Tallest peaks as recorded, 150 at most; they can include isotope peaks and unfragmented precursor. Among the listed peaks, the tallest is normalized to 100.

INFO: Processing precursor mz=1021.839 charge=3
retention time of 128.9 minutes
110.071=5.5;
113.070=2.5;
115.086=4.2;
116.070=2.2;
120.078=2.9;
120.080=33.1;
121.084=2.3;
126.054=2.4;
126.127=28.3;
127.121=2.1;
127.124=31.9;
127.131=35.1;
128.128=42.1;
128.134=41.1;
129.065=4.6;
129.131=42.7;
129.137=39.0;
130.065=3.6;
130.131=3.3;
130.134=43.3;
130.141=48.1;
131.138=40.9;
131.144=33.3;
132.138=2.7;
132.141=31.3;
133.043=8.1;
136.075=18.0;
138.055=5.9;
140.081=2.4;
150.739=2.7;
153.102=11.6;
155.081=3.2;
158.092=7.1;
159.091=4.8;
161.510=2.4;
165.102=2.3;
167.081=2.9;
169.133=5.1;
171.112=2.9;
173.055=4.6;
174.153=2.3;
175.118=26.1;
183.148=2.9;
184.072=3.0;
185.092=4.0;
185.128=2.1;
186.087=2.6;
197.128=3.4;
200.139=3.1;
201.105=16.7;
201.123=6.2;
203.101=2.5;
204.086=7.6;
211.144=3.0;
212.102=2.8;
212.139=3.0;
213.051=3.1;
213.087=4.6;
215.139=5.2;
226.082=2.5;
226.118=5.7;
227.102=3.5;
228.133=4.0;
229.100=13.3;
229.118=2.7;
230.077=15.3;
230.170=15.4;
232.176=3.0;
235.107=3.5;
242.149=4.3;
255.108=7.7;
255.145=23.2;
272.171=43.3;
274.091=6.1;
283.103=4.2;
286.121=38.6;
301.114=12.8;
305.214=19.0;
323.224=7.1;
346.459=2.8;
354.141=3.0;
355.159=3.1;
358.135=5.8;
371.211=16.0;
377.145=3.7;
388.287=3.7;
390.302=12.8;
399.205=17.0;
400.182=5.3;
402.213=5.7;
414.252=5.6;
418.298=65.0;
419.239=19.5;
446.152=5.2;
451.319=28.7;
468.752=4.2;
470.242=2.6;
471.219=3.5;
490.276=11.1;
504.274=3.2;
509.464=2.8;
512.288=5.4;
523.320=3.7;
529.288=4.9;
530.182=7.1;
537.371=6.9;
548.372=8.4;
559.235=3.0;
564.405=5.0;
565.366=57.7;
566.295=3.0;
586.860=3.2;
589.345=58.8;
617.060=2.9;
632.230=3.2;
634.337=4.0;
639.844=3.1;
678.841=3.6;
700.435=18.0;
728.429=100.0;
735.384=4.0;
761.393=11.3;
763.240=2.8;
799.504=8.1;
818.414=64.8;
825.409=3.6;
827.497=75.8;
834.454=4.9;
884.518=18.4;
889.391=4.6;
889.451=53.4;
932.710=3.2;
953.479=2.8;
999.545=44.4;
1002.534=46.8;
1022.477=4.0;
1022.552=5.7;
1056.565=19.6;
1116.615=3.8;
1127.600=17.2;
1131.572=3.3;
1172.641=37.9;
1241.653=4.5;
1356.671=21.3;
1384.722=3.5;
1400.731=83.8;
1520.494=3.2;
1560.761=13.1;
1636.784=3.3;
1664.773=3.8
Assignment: [TMTpro]-LFYVGDGANDFC[Carbamidomethyl]PMGLLAGGDVAFPR (0.99)
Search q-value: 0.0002
Organism: Mus musculus
Ions assigned: 728.429 b3, 1400.731 y14, 827.497 b4, 418.298 b1, 818.414 y8, 589.345 y5, 565.366 b2, 889.451 y9, 130.141 tag reporter, 1002.534 y10, 999.545 b6, 272.171 y2, 130.134 tag reporter, 129.131 tag reporter, 128.128 tag reporter, 128.134 tag reporter, 131.138 tag reporter, 129.137 tag reporter, 286.121 int(PMG), 1172.641 y12, 127.131 tag reporter, 131.144 tag reporter, 120.080 F immonium, 127.124 tag reporter, 132.141 tag reporter, 126.127 tag reporter, 175.118 y1, 255.145 y2-NH3, 1356.671 b10, 1056.565 b7, 419.239 y3, 305.214 whole tag, 884.518 b5, 700.435 a3, 136.075 Y immonium, 1127.600 b8, 399.205 int(PMGL), 201.105 int(PM-CO), 230.077 int(ND), 229.100 int(PM), 1560.761 y15, 301.114 int(AND), 390.302 a1, 761.393 y7, 490.276 y4, 799.504 a4, 133.043 C(cam) immonium, 158.092 y1-NH3, 537.371 a2, 358.135 int(DGAN), 402.213 y3-NH3, 512.288 int(PMGLL), 446.152 int(C[Carbamidomethyl]PMG), 129.065 int(GA), 173.055 int(GD), 1241.653 b9, 242.149 int(LAG), 377.145 int(NDF), 130.131 tag reporter, 171.112 int(GL), 132.138 tag reporter, 186.087 int(AN), 121.084 F immonium M+1, 127.121 tag reporter, 185.128 int(LA)

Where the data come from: Material from Mus musculus was analysed. Recorded for this sample: material: chondrocytes; extract: total protein (unenriched); fraction: 03. Proteins were proteolysed with trypsin. The data come from Orbitrap Fusion Lumos.